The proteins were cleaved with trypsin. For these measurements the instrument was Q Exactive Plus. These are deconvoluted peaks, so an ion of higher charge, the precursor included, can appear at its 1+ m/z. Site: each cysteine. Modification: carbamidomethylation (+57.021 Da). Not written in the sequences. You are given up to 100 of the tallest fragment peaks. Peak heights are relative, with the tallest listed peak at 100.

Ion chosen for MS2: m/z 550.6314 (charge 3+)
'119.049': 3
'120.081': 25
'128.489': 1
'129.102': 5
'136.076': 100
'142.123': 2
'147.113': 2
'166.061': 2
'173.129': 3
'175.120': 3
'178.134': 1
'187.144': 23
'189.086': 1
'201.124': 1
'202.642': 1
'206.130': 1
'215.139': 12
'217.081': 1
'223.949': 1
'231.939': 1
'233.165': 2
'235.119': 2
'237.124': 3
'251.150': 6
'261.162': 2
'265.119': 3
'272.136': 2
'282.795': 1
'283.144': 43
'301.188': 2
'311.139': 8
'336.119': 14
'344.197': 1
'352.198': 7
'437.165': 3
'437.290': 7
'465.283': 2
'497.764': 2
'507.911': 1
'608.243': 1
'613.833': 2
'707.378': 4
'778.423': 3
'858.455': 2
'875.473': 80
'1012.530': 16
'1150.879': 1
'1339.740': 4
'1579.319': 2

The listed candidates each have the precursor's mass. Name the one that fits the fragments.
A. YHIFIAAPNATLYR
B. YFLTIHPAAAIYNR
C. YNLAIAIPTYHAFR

The answer is YFLTIHPAAAIYNR, option B. Matched b and y ions: 1 for A, 8 for B and 1 for C.

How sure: 99%
Annotation: {"imm. F": 120.081, "imm. Y": 136.076, "y1": 175.120, "int. LT-28": 187.144, "int. LT": 215.139, "int. HP": 235.119, "int. IH": 251.150, "y2-17": 272.136, "a2": 283.144, "b2": 311.139, "int. TIH": 352.198, "int. LTIH": 465.283, "y11^2": 613.833, "y6": 707.378, "y7": 778.423, "y8-17": 858.455, "y8": 875.473, "y9": 1012.530, "y12": 1339.740}